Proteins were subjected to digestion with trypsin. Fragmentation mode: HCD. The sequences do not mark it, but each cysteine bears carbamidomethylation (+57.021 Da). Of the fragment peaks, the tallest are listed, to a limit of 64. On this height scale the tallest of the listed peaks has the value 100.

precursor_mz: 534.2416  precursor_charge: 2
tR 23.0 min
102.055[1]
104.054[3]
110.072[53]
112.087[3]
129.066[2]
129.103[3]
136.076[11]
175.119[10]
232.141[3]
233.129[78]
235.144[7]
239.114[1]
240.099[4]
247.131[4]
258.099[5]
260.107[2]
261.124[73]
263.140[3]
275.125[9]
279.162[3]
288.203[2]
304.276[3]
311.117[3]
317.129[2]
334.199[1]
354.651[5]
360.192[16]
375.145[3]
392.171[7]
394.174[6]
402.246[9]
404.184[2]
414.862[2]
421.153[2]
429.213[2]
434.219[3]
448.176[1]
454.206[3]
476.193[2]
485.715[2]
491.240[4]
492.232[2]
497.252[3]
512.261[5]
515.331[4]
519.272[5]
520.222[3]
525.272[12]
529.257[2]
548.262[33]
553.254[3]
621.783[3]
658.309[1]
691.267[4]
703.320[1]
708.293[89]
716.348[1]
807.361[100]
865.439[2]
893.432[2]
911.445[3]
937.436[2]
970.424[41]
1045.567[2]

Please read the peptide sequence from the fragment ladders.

Given a precursor m/z of 534.2416 and a charge of 2+, the neutral mass equals 1066.469 Da.

For the y series, read from the C-terminus and start from water plus a proton (19.018):
y1 175.119: +156.101 = R
y2 232.141: +57.022 = G
y3 392.171: +160.030 = C(+57.02)
y4 491.240: +99.069 = V
y5 548.262: +57.022 = G
y6 708.293: +160.031 = C(+57.02)
y7 807.361: +99.068 = V
y8 970.424: +163.063 = Y
MH+ minus the last y ion: 97.05 = P

Reading from the N-terminal end, the b series starts at a proton (1.007):
b2 261.124: +260.117 = possibly L/I + M(+15.99), or P + Y
b3 360.192: +99.068 = V
b4 520.222: +160.030 = C(+57.02)

Peptide match PYVCGVCGR; calc. mass 1066.469 Da.

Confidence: near certain
Matched peaks: {"112.09": "immonium R-NH3", "136.08": "immonium Y", "175.12": "y1", "232.14": "y2", "233.13": "a2", "235.14": "YV-CO internal", "260.11": "VC internal", "261.12": "b2", "263.14": "YV internal", "317.13": "VCG internal", "354.65": "y6²⁺", "360.19": "b3", "375.15": "y3-NH3", "392.17": "y3", "404.18": "y7²⁺", "485.72": "y8²⁺", "491.24": "y4", "492.23": "a4", "520.22": "b4", "548.26": "y5", "658.31": "b6-H2O", "691.27": "y6-NH3", "708.29": "y6", "807.36": "y7", "970.42": "y8"}